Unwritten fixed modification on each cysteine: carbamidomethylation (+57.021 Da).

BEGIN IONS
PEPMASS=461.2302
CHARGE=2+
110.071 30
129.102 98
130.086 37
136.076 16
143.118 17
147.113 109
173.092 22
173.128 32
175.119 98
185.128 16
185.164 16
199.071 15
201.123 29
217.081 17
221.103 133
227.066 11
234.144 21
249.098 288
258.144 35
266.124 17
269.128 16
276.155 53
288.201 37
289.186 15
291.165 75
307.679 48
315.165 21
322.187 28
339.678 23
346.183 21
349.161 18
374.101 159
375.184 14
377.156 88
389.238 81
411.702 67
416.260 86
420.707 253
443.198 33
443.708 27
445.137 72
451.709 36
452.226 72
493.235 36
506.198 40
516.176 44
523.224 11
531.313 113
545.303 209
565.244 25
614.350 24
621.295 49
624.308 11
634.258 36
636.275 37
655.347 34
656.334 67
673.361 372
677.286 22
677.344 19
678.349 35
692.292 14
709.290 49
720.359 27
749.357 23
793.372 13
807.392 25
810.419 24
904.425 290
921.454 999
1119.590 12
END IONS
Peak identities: 175.119 [y1 +R]; 288.201 [y2 +L]; 416.260 [y3 +Q]; 545.303 [y4 +E]; 673.361 [y5 +Q]; 810.419 [y6 +H]; 249.098 [b2 +[Gln->pyro-Glu]-QH]; 377.156 [b3 +Q]; 506.198 [b4 +E]; 634.258 [b5 +Q]; 655.347 [y5-18]; 656.334 [y5-17]; 221.103 [a2]; 349.161 [a3]; 452.226 [precursor-18^2]; 921.454 [precursor]; 523.224 [internal HQEQ]; 110.071 [imm. H]
Candidate: [Gln->pyro-Glu]-QHQEQLR, probability 99%
Formula: C38H60N14O13
Calculated monoisotopic mass: 920.4464 Da
Explained intensity: 52%
Cleavages seen: 6 of 6
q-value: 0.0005
Order not fixed by the main ion series: none

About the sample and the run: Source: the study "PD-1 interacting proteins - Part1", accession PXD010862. Taxon: Mus musculus. Recorded for this sample: material: CD4+ effector T cells; extract: Strep-Tactin affinity purification of PD-1 complexes. Digestion of the proteins employed trypsin. Note that the instrument was Orbitrap Fusion Lumos. Charge deconvolution was applied to those fragments whose charge was readable.